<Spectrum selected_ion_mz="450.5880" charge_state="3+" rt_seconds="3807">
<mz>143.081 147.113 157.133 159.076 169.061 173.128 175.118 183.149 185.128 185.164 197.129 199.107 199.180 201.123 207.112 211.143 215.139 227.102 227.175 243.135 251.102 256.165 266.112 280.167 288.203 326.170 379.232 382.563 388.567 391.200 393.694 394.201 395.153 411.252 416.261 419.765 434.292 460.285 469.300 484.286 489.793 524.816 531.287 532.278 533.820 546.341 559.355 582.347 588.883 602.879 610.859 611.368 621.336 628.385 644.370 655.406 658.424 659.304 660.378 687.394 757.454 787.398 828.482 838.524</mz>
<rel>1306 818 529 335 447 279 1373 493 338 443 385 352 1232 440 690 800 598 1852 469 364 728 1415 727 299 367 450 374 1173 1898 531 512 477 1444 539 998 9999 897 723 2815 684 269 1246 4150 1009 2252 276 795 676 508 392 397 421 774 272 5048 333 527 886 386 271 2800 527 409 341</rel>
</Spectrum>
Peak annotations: a2 159.076 | b2-H2O 169.061 | int. LS-CO 173.128 | y1 175.118 | int. PL-CO 183.149 | int. VP 197.129 | int. PE-CO 199.107 | int. LS 201.123 | int. PL 211.143 | int. PE 227.102 | b3-H2O 266.112 | int. PEV 326.170 | y10³⁺ 388.567 | b4-H2O 395.153 | y7²⁺ 419.765 | y8²⁺ 469.300 | y9-H2O²⁺ 524.816 | b10-NH3²⁺ 531.287 | y9²⁺ 533.820 | y10²⁺ 582.347 | y11²⁺ 610.859 | y5 628.385 | y7 838.524
Interpretation: EGPEVPLSLRPR (prob. 99%)
Elemental formula: C59H100N18O18
Precursor error: -3.1 ppm
Explained intensity: 51%
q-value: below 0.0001
Neutral mass: 1348.742 Da
Likely co-fragmented peptide: AALLDQIR, charge 2, m/z 450.27; its peaks: b2 143.081 | b3 256.165 | y2 288.203 | y3 416.261 | y5 644.370 | y6 757.454

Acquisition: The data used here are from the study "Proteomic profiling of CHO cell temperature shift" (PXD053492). Organism: Cricetulus griseus. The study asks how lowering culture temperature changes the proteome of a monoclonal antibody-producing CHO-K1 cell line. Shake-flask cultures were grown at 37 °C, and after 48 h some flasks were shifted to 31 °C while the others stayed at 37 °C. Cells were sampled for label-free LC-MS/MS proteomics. Sample details: strain: CHO-K1 (monoclonal antibody producing); material: cells; medium: SFM-II; treatment: temperature shift to 31 °C. Protease used: trypsin. For these measurements the instrument was Orbitrap Eclipse and fragmentation was done by HCD.